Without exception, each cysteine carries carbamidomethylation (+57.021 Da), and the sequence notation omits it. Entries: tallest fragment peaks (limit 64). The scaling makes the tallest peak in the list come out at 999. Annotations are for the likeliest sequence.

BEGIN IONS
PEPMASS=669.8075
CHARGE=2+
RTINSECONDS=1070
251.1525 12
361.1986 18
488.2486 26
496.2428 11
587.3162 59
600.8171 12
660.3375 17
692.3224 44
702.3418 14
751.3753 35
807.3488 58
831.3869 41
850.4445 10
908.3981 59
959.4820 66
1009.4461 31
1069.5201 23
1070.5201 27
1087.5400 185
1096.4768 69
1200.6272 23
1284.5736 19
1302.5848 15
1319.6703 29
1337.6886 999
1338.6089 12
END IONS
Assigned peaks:
- 692.3224: y7
- 807.3488: y8
- 908.3981: y9
- 1009.4461: y10
- 1096.4768: y11
- 1338.6089: prec
Plausible peptides: {"ELSTTDGGQSTDK": "90%"}
Modifications: none
Formula: C52H87N15O26
Precursor error: +4.3 ppm
Intensity explained: 14%
Backbone bonds with an ion: 5 of 12
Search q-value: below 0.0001
Apparently also in the isolation window: HIQKEDVPSER, charge 2, m/z 669.35; its peaks: b2 251.1525, y4 488.2486, y5 587.3162, y6 702.3418, b6 751.3753, y7 831.3869, b7 850.4445, y8 959.4820, y9 1087.5400, y10 1200.6272

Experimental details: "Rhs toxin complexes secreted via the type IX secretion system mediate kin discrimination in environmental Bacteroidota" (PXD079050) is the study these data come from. Sample: Chryseobacterium nematophagum. Digestion of the proteins employed trypsin. For these measurements the instrument was timsTOF HT.